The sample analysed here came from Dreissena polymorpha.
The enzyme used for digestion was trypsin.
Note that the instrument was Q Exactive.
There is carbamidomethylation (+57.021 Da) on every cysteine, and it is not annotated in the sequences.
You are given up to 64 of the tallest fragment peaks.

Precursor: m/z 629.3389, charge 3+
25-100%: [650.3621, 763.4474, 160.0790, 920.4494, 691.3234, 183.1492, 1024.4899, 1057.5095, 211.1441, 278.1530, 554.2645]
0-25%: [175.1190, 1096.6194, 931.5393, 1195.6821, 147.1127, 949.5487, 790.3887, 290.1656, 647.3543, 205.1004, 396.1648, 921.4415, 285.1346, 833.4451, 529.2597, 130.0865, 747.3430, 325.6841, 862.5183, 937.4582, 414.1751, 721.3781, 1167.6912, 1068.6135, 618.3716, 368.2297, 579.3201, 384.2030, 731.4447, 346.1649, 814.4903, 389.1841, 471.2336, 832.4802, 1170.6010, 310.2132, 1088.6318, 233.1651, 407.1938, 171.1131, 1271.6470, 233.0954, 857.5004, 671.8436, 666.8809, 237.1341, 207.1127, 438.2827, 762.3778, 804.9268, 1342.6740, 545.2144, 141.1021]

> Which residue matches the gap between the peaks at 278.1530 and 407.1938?
Observed difference: 129.0408. Matching residue: glutamate (E). Residue mass: 129.0426.

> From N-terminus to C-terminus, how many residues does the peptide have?
Residues: 16.

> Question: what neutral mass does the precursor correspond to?
Evaluating 3 × (m/z − 1.00728) gives 1884.995 Da.

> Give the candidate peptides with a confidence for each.
APIRPDIVSFVHFEMK - very strong, 99%

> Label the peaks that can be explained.
y1-NH3 (130.0865); a2 (141.1021); y1 (147.1127); int. PI-CO (183.1492); int. PI (211.1441); int. VH (237.1341); y2 (278.1530); int. HF (285.1346); b6^2 (325.6841); y5^2 (346.1649); int. FVH (384.2030); y3-H2O (389.1841); int. HFE-H2O (396.1648); y3 (407.1938); int. HFE (414.1751); b4 (438.2827); int. SFVH (471.2336); int. HFEM (545.2144); y4 (554.2645); b6 (650.3621); b12^2 (666.8809); y5 (691.3234); b7 (763.4474); y6 (790.3887); b14^2 (804.9268); b8 (862.5183); b9-H2O (931.5393); y7 (937.4582); b9 (949.5487); y8 (1024.4899); a10 (1068.6135); b10 (1096.6194); a11 (1167.6912); b11 (1195.6821)

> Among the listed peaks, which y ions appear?
y1, y2, y3, y4, y5, y6, y7 and y8.

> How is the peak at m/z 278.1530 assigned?
Peak m/z 278.1530 -> y2: the last 2 residues (MK), charge 1+.

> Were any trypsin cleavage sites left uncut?
Zero missed sites.